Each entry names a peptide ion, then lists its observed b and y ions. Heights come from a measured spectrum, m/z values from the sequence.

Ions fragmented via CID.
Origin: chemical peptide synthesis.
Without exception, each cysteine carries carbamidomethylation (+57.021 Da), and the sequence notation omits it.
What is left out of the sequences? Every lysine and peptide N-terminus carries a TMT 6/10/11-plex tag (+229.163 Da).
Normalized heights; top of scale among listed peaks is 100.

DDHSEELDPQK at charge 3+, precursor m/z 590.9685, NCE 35
299.145, 2% <b3++>
301.197, 50% <y3++>
342.661, 4% <b4++>
345.197, 3% <b1>
358.711, 7% <y4++>
376.276, 17% <y1>
407.182, 18% <b5++>
460.224, 5% <b2>
471.704, 72% <b6++>
504.334, 11% <y2>
528.246, 64% <b7++>
597.283, 11% <b3>
601.387, 100% <y3>
634.286, 3% <b9++>
684.315, 8% <b4>
698.315, 4% <b10++>
716.414, 25% <y4>
813.358, 7% <b5>
829.498, 5% <y5>
942.400, 3% <b6>
958.541, 2% <y6>
1055.484, 4% <b7>
1170.511, 16% <b8>

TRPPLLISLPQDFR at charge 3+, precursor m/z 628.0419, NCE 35
322.187, 84% <y2>
341.216, 12% <b4++>
454.300, 7% <b6++>
487.319, 2% <b2>
510.842, 3% <b7++>
554.358, 16% <b8++>
610.900, 17% <b9++>
662.326, 14% <y5>
723.456, 3% <b11++>
775.410, 2% <y6>
780.969, 100% <b12++>
862.442, 10% <y7>
907.593, 2% <b6>
975.526, 3% <y8>
1020.677, 3% <b7>
1107.709, 2% <b8>
1220.793, 9% <b9>

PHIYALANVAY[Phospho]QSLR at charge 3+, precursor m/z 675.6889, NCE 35
232.645, 1% <b2++>
288.203, 7% <y2>
289.187, 2% <b3++>
327.223, 2% <b1>
370.718, 9% <b4++>
373.665, 3% <y5++>
375.235, 11% <y3>
406.237, 23% <b5++>
409.184, 2% <y6++>
458.718, 6% <y7++>
462.779, 40% <b6++>
464.282, 8% <b2>
498.297, 25% <b7++>
503.294, 15% <y4>
515.740, 10% <y8++>
551.258, 7% <y9++>
555.319, 56% <b8++>
577.366, 10% <b3>
604.853, 100% <b9++>
607.800, 7% <y10++>
640.372, 51% <b10++>
643.319, 76% <y11++>
724.850, 3% <y12++>
740.429, 6% <b4>
746.323, 43% <y5>
761.886, 11% <b11++>
781.392, 7% <y13++>
811.466, 11% <b5>
817.360, 97% <y6>
825.916, 14% <b12++>
849.922, 3% <y14++>
869.432, 17% <b13++>
916.429, 21% <y7>
924.550, 7% <b6>
925.974, 7% <b14++>
995.588, 11% <b7>
1030.472, 16% <y8>
1101.509, 4% <y9>
1109.630, 3% <b8>

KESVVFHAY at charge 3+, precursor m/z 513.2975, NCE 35
182.081, 6% <y1>
253.118, 7% <y2>
358.739, 3% <b2++>
390.177, 3% <y3>
451.789, 4% <b4++>
501.323, 30% <b5++>
574.858, 100% <b6++>
643.387, 52% <b7++>
678.906, 3% <b8++>
1148.708, 1% <b6>